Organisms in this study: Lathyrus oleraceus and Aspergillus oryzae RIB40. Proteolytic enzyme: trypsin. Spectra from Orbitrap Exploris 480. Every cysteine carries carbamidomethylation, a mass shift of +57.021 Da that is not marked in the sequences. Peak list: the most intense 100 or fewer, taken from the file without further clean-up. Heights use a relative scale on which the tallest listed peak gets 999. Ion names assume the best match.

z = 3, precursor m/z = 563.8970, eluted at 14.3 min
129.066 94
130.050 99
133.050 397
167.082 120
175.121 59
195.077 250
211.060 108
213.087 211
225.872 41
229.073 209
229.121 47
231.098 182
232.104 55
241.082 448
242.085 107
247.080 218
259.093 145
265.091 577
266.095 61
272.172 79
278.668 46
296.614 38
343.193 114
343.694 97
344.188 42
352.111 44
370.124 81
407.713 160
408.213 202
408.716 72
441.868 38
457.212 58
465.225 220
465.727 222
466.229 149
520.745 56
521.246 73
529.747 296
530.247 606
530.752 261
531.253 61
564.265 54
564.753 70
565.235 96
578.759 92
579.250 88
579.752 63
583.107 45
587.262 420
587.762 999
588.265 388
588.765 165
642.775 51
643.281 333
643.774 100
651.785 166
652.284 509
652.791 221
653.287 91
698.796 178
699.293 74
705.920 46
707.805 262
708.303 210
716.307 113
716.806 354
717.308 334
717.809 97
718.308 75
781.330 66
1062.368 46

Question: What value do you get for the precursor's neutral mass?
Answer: 1688.669 Da; that is (m/z − 1.00728) times 3.

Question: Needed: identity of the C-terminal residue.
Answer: Arginine, written R.

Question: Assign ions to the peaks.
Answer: 175.12 (y1 +R), 272.17 (y2 +P), 278.67 (y4++ +RQ), 343.19 (y5++ +E), 407.71 (y6++ +E), 465.23 (y7++ +D), 529.75 (y8++ +E), 587.26 (y9++ +D), 651.79 (y10++ +E), 716.31 (y11++ +E), 259.09 (b2 +EE), 520.75 (y8-H2O++), 642.78 (y10-H2O++), 241.08 (b2-H2O), 370.12 (b3-H2O), 231.10 (a2), 232.10 (a2 isotope), 242.09 (b2-H2O isotope), 343.69 (y5++ isotope), 465.73 (y7++ isotope), 466.23 (y7++ 2nd isotope)

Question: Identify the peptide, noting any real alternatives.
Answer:
1) EEEEDEDEERQPR | 0.99